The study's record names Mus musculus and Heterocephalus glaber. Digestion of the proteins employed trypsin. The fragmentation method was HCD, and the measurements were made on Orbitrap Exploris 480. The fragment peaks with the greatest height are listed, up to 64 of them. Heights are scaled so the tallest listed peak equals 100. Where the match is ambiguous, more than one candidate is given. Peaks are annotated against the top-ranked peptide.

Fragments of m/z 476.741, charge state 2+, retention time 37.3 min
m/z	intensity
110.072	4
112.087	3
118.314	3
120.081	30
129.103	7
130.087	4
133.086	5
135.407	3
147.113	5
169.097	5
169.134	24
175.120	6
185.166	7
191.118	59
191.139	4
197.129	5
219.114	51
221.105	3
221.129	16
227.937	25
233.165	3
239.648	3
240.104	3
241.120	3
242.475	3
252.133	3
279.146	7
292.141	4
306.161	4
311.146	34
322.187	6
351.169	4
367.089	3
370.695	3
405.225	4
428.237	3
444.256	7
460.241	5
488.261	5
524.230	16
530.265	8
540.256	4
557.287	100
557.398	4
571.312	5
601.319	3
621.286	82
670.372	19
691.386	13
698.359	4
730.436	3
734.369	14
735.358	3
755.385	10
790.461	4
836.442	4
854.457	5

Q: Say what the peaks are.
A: {"y1": 175.120, "y2": 306.161, "y4": 524.230, "y5": 621.286, "y5++": 311.146, "y6": 734.369, "b2": 219.114, "y5-CH4SO": 557.287, "y5-CH4SO++": 279.146, "y6-CH4SO": 670.372, "a2": 191.118, "int(PA)": 169.097, "imm. R-NH3": 112.087, "imm. F": 120.081}

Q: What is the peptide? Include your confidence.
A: {"AFLPAM[Oxidation]MR": 0.90, "AFLPAMM[Oxidation]R": 0.05}
Localization is not certain.

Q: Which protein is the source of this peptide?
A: Estradiol 17-beta-dehydrogenase 11 (HSD17B11, G5BSU9, Heterocephalus glaber), residues 154 to 161.

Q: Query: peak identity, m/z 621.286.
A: m/z 621.286 represents y5, namely the last 5 residues (PAMMR), charge 1+.

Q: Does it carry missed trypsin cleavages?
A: No missed sites.